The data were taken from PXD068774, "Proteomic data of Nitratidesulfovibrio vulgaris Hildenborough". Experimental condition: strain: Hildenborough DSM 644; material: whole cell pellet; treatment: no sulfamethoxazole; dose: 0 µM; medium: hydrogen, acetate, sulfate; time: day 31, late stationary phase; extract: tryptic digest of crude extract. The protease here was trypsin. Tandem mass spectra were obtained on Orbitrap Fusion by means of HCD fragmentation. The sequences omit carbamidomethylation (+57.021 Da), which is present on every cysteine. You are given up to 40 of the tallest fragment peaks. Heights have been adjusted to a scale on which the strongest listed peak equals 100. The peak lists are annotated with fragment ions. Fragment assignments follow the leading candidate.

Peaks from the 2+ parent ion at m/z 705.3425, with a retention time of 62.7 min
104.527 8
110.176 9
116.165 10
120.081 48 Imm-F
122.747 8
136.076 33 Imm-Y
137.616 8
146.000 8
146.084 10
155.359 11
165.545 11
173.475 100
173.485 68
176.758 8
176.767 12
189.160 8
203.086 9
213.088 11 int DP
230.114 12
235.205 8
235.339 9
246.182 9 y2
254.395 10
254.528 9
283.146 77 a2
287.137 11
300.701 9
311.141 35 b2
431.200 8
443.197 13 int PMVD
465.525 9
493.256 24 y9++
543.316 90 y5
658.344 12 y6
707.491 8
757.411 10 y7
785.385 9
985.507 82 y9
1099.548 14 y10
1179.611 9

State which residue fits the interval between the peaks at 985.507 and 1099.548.
Observed difference: 114.041. Matching residue: asparagine (N). Residue mass: 114.043.

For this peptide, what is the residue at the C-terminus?
The residue is lysine (K).

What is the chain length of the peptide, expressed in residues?
Number of residues: 12.

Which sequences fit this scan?
FYNPMVDPAEVK
Chance of being right: 0.99